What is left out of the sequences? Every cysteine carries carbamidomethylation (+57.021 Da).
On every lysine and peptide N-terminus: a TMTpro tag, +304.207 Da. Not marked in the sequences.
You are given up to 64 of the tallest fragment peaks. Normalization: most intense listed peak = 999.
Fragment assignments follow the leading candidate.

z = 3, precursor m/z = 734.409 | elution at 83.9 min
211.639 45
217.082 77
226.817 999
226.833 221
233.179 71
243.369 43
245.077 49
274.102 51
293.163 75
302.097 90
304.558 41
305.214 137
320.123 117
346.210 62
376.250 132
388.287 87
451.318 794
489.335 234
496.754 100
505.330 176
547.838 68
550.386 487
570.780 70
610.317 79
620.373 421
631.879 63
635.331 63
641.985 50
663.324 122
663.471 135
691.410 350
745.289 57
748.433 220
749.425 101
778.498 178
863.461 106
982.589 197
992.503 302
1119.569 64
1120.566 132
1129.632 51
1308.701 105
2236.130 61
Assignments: 451.318 is y1, 550.386 is y2, 620.373 is b3, 691.410 is b4, 992.503 is b7, 489.335 is b2, 748.433 is b5, 982.589 is y6, 778.498 is y4, 305.214 is intact tag, 663.471 is y3, 376.250 is b1, 1120.566 is b8, 320.123 is int GFD, 863.461 is b6, 302.097 is int GN[+0.9840]E, 217.082 is int N[+0.9840]E-28, 245.077 is int N[+0.9840]E
Candidate: ALMAGN[+0.9840]EQVGFDLVK (0.98)
Modified residues: deamidation on N6; Chemical formula: C86[13C]14H163N19[15N]4O29S; Share of listed intensity explained: 59%; Bonds covered: 13 of 14; Order taken from the database: G10-F11

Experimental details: Proteolysis: trypsin. Acquisition instrument: Orbitrap Fusion Lumos.